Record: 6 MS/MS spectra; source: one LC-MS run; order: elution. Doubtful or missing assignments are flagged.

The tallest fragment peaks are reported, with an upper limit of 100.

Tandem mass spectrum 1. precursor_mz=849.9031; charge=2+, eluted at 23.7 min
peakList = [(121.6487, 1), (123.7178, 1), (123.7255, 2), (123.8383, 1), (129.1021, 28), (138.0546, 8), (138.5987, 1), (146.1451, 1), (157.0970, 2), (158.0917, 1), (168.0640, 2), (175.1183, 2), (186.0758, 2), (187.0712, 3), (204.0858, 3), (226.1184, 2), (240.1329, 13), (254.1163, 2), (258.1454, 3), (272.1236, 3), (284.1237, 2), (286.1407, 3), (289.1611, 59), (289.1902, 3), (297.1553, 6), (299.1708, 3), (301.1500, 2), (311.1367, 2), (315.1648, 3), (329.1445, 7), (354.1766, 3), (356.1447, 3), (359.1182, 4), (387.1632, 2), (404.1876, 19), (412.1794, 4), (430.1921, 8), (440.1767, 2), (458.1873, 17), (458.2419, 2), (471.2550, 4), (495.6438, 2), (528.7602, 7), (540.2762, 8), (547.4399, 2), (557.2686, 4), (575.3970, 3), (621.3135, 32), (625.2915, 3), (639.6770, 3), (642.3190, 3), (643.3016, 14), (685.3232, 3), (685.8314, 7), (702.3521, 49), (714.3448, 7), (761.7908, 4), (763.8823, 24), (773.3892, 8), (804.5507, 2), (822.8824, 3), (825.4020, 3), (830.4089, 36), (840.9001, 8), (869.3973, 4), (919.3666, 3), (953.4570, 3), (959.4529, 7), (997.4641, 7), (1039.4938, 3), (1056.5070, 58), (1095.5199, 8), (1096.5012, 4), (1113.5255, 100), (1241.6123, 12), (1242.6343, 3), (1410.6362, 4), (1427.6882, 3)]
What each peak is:
175.1183  y_1
289.1611  y_3
404.1876  y_4
702.3521  y_7
773.3892  y_8
830.4089  y_9
959.4529  y_10
1056.5070  y_11
528.7602  y_11^2
1113.5255  y_12
557.2686  y_12^2
1241.6123  y_13
621.3135  y_13^2
685.8314  y_14^2
1427.6882  y_15
714.3448  y_15^2
763.8823  y_16^2
272.1236  b_3
329.1445  b_4
458.1873  b_5
643.3016  b_7
869.3973  b_9
997.4641  b_11
1410.6362  b_15
158.0917  y_1-NH3
387.1632  y_4-NH3
685.3232  y_7-NH3
1095.5199  y_12-H2O
1096.5012  y_12-NH3
254.1163  b_3-H2O
311.1367  b_4-H2O
440.1767  b_5-H2O
625.2915  b_7-H2O
301.1500  a_4
430.1921  a_5
840.9001  precursor-H2O^2
129.1021  int. VG-CO
157.0970  int. VG
187.0712  int. GE
240.1329  int. EK-H2O
258.1454  int. EK
284.1237  int. GPE
286.1407  int. VGE
297.1553  int. GEK-H2O
299.1708  int. P[Oxidation]GK
315.1648  int. GEK
Top hit: GDVGEKGPEGAP[Oxidation]GKDGGR
Match confidence: moderate, 70%
Also possible: something unlisted, very low, 30%

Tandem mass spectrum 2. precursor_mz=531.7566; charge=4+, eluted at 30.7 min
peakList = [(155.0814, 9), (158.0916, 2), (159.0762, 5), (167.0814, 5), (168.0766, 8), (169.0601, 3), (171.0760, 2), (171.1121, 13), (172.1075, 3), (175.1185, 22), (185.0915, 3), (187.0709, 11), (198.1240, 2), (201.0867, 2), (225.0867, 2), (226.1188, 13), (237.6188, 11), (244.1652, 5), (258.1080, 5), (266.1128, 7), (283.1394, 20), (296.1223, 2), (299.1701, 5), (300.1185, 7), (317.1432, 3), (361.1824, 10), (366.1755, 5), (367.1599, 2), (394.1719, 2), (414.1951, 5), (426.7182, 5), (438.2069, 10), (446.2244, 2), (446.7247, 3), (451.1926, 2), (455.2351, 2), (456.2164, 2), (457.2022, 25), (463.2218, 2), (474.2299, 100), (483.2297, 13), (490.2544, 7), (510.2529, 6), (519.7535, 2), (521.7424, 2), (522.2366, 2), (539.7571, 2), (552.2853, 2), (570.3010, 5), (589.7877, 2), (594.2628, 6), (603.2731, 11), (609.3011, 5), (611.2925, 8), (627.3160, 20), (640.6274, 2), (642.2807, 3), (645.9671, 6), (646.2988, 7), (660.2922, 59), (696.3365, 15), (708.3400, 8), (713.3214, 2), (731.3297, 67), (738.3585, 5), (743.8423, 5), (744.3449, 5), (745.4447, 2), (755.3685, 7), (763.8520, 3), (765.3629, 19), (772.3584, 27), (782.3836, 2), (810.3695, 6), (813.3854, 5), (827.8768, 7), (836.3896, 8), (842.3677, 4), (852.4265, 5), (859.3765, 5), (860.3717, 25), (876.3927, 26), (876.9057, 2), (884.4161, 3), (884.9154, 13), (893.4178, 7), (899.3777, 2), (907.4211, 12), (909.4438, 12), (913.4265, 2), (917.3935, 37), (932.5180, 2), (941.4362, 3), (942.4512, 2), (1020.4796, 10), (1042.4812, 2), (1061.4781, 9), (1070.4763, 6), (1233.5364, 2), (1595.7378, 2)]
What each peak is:
175.1185  y_1
361.1824  y_3
474.2299  y_4
237.6188  y_4^2
603.2731  y_5
660.2922  y_6
731.3297  y_7
860.3717  y_8
917.3935  y_9
743.8423  y_14^2
772.3584  y_15^2
836.3896  y_16^2
884.9154  y_17^2
913.4265  y_18^2
171.1121  b_2
299.1701  b_3
158.0916  y_1-NH3
456.2164  y_4-H2O
457.2022  y_4-NH3
642.2807  y_6-H2O
713.3214  y_7-H2O
842.3677  y_8-H2O
899.3777  y_9-H2O
763.8520  y_15-NH3^2
827.8768  y_16-NH3^2
876.3927  y_17-NH3^2
155.0814  int. GP
159.0762  int. GE-CO
169.0601  int. GE-H2O
171.0760  int. GP[Oxidation]
187.0709  int. GE
198.1240  int. PQ-CO
201.0867  int. EA
226.1188  int. PQ
258.1080  int. GEA
283.1394  int. QGP
300.1185  int. GEP[Oxidation]
455.2351  int. QGP[Oxidation]R
552.2853  int. PQGP[Oxidation]R
570.3010  int. P[Oxidation]RGDK
627.3160  int. P[Oxidation]RGDKG
744.3449  y_14^2 M+1
Top hit: GIQGPQGP[Oxidation]RGDKGEAGEP[Oxidation]GER
Match confidence: very low, 30%
Also possible: something unlisted, moderate, 70%

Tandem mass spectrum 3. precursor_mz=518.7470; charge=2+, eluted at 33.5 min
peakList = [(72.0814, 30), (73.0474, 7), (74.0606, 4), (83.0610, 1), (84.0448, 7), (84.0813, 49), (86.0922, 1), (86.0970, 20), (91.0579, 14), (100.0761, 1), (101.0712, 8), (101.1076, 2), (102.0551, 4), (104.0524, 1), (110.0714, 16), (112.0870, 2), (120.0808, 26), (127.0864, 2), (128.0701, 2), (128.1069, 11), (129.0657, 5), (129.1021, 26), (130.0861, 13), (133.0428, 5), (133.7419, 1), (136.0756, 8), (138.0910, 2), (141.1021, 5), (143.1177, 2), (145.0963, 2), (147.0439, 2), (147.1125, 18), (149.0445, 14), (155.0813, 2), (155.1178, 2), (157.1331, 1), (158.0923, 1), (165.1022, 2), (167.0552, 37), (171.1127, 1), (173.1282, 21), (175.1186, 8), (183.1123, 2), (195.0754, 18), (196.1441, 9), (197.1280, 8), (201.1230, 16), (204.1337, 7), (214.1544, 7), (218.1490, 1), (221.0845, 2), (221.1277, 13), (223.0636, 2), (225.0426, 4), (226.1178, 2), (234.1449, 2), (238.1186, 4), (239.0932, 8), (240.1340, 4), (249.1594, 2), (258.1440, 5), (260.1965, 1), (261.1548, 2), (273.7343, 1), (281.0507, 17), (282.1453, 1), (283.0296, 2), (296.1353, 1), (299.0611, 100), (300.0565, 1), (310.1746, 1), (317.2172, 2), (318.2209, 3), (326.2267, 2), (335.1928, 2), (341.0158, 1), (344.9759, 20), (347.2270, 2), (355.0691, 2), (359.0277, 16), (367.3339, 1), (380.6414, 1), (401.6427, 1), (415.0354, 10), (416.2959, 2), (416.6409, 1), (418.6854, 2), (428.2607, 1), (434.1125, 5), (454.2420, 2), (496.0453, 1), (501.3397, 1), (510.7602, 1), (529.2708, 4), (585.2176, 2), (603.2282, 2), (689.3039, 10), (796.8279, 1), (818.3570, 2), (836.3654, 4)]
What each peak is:
147.1125  y_1
234.1449  y_2
335.1928  y_3
529.2708  y_5
689.3039  y_6
836.3654  y_7
418.6854  y_7^2
201.1230  b_2
129.1021  y_1-H2O
130.0861  y_1-NH3
454.2420  y_4-H2O
818.3570  y_7-H2O
183.1123  b_2-H2O
173.1282  a_2
296.1353  int. GHT
72.0814  imm. V
74.0606  imm. T
84.0813  imm. K-NH3
101.1076  imm. K
110.0714  imm. H
120.0808  imm. F
133.0428  imm. C(cam)
Top hit: VTFC[Carbamidomethyl]GHTSK
Match confidence: moderate, 80%
Also possible: something unlisted, very low, 20%

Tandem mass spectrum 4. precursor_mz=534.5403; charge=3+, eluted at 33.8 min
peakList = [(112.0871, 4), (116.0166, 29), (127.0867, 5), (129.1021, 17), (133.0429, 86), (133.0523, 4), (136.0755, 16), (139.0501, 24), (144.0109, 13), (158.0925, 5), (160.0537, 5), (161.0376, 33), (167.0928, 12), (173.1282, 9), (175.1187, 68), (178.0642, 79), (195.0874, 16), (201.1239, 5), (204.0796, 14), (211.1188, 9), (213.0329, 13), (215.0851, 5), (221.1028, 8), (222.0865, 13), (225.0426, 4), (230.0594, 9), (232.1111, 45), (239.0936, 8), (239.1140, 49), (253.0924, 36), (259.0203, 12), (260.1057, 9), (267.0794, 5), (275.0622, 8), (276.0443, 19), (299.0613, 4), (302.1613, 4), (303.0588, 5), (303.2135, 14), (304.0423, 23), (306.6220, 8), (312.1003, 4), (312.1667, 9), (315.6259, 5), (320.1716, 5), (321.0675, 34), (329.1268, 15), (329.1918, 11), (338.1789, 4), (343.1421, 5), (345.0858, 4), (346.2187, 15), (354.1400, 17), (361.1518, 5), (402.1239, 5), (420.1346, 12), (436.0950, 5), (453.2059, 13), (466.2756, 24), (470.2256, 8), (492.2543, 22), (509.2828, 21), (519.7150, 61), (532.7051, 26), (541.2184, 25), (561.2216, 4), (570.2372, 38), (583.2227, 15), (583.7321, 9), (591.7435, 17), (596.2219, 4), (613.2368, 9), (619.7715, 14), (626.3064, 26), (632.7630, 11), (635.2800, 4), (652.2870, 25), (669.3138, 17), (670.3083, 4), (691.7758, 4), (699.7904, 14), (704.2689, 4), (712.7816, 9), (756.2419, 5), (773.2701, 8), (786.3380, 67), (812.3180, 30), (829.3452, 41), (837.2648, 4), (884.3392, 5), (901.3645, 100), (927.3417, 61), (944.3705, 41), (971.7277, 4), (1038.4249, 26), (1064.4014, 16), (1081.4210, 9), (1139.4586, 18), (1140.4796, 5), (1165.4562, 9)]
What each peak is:
175.1187  y_1
346.2187  y_2
509.2828  y_3
669.3138  y_4
829.3452  y_5
944.3705  y_6
1081.4210  y_7
541.2184  y_7^2
591.7435  y_8^2
321.0675  b_2
420.1346  b_3
773.2701  b_6
158.0925  y_1-NH3
329.1918  y_2-NH3
492.2543  y_3-NH3
652.2870  y_4-NH3
812.3180  y_5-NH3
927.3417  y_6-NH3
1064.4014  y_7-NH3
532.7051  y_7-NH3^2
1165.4562  y_8-NH3
583.2227  y_8-NH3^2
632.7630  y_9-NH3^2
712.7816  y_10-NH3^2
303.0588  b_2-H2O
402.1239  b_3-H2O
133.0429  a_1
343.1421  int. C[Carbamidomethyl]VT-H2O
354.1400  int. THD
361.1518  int. C[Carbamidomethyl]VT
436.0950  int. DC[Carbamidomethyl]C[Carbamidomethyl]
453.2059  int. VTHD
112.0871  imm. R-NH3
136.0755  imm. Y
Top hit: C[Carbamidomethyl]C[Carbamidomethyl]VTHDC[Carbamidomethyl]C[Carbamidomethyl]YK[Carbamyl]R
Match confidence: high, 90%

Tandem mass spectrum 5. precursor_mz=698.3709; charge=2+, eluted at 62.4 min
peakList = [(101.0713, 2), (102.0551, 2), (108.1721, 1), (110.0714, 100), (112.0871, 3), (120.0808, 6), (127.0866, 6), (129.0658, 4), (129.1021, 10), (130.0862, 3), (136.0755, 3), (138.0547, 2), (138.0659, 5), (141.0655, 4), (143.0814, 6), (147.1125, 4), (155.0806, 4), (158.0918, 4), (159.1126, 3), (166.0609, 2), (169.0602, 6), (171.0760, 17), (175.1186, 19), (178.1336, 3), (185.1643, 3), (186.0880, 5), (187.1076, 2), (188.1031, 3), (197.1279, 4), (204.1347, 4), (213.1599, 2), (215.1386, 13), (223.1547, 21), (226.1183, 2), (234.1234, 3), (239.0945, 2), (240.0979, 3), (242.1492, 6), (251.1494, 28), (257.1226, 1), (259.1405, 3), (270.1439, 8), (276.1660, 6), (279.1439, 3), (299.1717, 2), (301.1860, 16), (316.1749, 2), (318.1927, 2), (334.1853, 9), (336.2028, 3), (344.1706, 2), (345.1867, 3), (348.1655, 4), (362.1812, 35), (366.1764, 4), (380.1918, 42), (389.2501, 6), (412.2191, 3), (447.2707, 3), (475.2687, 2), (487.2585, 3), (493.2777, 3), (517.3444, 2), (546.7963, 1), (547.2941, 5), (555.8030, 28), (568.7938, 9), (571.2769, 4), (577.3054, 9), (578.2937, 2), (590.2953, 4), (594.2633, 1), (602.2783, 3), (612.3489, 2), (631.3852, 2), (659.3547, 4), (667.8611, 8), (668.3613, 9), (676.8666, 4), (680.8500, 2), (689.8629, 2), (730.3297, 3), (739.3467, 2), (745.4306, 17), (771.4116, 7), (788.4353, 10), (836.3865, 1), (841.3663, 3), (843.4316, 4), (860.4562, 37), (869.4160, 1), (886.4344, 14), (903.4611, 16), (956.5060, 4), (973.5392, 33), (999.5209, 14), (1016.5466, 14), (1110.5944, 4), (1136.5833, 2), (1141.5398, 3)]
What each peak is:
175.1186  y_1
276.1660  y_2
389.2501  y_3
788.4353  y_6
903.4611  y_7
1016.5466  y_8
577.3054  y_9^2
380.1918  b_3
493.2777  b_4
836.3865  b_7
158.0918  y_1-NH3
259.1405  y_2-NH3
771.4116  y_6-NH3
886.4344  y_7-NH3
999.5209  y_8-NH3
1136.5833  y_9-NH3
568.7938  y_9-NH3^2
362.1812  b_3-H2O
475.2687  b_4-H2O
590.2953  b_5-H2O
102.0551  a_1
215.1386  a_2
223.1547  int. LH-CO
251.1494  int. LH
366.1764  int. HLD
110.0714  imm. H
112.0871  imm. R-NH3
Top hit: ELHLDNNK[Carbamyl]LTR
Match confidence: moderate, 75%
Also possible: something unlisted, very low, 25%

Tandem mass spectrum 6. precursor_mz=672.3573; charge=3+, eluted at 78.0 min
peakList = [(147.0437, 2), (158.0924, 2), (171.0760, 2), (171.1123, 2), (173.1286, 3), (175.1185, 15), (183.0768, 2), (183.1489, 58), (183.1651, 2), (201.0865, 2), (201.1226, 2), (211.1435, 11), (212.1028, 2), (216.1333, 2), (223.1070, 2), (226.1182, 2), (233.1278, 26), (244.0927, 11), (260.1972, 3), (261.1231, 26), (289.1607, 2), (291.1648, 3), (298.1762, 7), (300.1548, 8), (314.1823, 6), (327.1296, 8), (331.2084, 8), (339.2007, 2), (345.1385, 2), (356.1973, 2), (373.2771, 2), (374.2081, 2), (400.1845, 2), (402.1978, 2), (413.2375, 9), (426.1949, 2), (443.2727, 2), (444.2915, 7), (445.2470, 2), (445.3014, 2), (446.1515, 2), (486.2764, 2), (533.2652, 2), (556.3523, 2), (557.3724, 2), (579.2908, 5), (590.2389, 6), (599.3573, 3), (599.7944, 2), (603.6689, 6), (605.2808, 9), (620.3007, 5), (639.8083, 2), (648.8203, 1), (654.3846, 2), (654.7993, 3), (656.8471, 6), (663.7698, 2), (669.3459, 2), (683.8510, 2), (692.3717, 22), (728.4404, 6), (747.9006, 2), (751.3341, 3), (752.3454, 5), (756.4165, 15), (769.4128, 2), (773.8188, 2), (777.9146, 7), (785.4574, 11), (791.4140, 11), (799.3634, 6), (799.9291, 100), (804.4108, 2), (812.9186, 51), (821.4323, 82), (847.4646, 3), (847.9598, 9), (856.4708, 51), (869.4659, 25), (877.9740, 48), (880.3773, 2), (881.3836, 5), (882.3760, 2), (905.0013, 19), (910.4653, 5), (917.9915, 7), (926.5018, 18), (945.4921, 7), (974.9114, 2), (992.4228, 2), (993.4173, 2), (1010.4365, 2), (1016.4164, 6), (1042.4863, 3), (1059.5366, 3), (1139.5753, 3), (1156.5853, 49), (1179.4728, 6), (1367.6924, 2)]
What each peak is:
175.1185  y_1
331.2084  y_3
444.2915  y_4
557.3724  y_5
728.4404  y_7
785.4574  y_8
945.4921  y_9
1059.5366  y_10
1156.5853  y_11
656.8471  y_12^2
692.3717  y_13^2
777.9146  y_14^2
821.4323  y_15^2
877.9740  y_16^2
926.5018  y_17^2
261.1231  b_2
374.2081  b_3
158.0924  y_1-NH3
314.1823  y_3-NH3
683.8510  y_13-NH3^2
812.9186  y_15-NH3^2
869.4659  y_16-NH3^2
917.9915  y_17-NH3^2
356.1973  b_3-H2O
233.1278  a_2
171.1123  int. LG
173.1286  int. IS-CO
183.1489  int. PI-CO
201.1226  int. IS
211.1435  int. PI
212.1028  int. PN
298.1762  int. PIS
486.2764  int. SK[Carbamyl]AR
Top hit: YPISK[Carbamyl]ARPNC[Carbamidomethyl]GGNLLGVR
Match confidence: high, 90%

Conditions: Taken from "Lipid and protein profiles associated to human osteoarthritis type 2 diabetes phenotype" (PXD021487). Source organism: Homo sapiens. Conditions of this sample: material: cartilage tissue; clinical group: osteoarthritis; extract: tryptic peptide digest. Peptides were generated by digestion with trypsin. Precursors were fragmented using HCD; instrument: Q Exactive.